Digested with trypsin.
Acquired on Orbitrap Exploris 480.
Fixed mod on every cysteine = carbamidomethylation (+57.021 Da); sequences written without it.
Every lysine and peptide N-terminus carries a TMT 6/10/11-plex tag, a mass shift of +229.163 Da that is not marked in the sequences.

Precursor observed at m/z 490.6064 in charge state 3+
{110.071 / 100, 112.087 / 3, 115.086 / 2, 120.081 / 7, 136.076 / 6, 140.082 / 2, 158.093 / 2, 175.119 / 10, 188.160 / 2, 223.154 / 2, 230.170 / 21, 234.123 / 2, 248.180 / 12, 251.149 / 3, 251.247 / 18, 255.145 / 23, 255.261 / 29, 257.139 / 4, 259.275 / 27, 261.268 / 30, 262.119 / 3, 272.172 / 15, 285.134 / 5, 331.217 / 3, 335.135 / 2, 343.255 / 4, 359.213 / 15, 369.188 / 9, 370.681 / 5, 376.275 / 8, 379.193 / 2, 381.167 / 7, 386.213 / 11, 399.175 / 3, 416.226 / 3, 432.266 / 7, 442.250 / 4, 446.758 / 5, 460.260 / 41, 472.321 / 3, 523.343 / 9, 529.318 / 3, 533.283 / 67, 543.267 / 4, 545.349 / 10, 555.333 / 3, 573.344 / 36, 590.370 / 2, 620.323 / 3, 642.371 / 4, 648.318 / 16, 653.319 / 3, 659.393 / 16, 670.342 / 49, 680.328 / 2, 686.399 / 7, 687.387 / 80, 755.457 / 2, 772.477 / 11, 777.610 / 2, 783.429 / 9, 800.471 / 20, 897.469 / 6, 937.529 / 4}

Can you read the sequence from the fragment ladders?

The precursor appears at m/z 490.6064 with charge 3+; its neutral mass is 1468.797 Da.

With water plus a proton (19.018) as the starting point, the y ladder from the C-terminus reads:
y1 175.119: +156.101 = R
y2 272.172: +97.053 = P
y3 386.213: +114.041 = N
y4 533.283: +147.070 = F
y5 670.342: +137.059 = H
y6 783.429: +113.087 = L/I
y7 897.469: +114.040 = N
Last y ion to MH+: 572.34 = a gap (residues unknown)

b series | from N-terminus | start H+ (1.007):
b1 359.213: +358.206 = E with the terminal +229.16
b2 460.260: +101.047 = T
b3 573.344: +113.084 = L/I
b4 687.387: +114.043 = N
b5 800.471: +113.084 = L/I
b6 937.529: +137.058 = H

The assignment is ETLNLHFNPR, and calculation gives its mass as 1468.799 Da. Note that the steps do not separate L from I.

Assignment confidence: 99%
Annotation: 175.12 = y1; 272.17 = y2; 386.21 = y3; 533.28 = y4; 670.34 = y5; 783.43 = y6; 897.47 = y7; 359.21 = b1; 460.26 = b2; 573.34 = b3; 687.39 = b4; 800.47 = b5; 937.53 = b6; 158.09 = y1-NH3; 255.15 = y2-NH3; 369.19 = y3-NH3; 653.32 = y5-NH3; 442.25 = b2-H2O; 555.33 = b3-H2O; 331.22 = a1; 432.27 = a2; 545.35 = a3; 659.39 = a4; 772.48 = a5; 223.15 = int(LH-CO); 234.12 = int(FN-CO); 251.15 = int(LH); 257.14 = int(HF-CO); 262.12 = int(FN); 285.13 = int(HF); 399.18 = int(HFN); 110.07 = imm. H; 112.09 = imm. R-NH3; 120.08 = imm. F; 230.17 = tag ion